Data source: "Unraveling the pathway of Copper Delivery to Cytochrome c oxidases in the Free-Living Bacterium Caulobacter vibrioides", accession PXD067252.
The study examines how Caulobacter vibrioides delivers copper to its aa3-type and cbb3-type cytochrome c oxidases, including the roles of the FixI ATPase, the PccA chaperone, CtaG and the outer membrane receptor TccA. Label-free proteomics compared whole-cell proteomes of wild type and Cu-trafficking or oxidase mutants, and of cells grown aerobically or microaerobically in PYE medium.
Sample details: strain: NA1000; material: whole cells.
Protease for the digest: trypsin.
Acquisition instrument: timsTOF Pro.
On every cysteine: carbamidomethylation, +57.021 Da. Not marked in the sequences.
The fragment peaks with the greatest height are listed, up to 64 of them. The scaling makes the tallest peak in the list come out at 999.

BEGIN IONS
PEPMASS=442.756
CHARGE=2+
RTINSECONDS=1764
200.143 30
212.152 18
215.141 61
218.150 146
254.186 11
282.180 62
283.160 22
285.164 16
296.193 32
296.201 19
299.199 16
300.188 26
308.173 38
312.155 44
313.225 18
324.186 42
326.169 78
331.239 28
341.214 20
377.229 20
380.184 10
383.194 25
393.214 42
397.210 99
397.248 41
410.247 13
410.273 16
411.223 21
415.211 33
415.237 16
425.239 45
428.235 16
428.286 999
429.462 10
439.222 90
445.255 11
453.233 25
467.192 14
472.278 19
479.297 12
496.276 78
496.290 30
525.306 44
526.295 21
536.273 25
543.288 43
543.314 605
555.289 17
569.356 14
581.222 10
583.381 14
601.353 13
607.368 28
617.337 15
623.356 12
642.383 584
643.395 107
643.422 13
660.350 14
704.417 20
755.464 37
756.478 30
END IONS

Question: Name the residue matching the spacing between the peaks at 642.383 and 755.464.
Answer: The gap is 113.081, which matches leucine or isoleucine (L/I), residue mass 113.084.

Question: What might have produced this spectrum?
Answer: ELVDPIAK - near certain, 99%

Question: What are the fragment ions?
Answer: y2+ 218.150, y4+ 428.286, y5+ 543.314, y6+ 642.383, y7+ 755.464, y3-H2O+ 313.225, y5-H2O+ 525.306, b4-H2O+ 439.222, b5-H2O+ 536.273, a2+ 215.141, int PIA 282.180, int VDP 312.155, int DPI 326.169, int DPIA 397.210, int LVDP 425.239

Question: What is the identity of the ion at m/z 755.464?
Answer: The peak at m/z 755.464 belongs to y7+, i.e. the last 7 residues (LVDPIAK), charge 1+.

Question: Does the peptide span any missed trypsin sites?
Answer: None.

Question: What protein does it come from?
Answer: Chaperone protein ClpB (clpB, Q9A9T4), residues 822 to 829.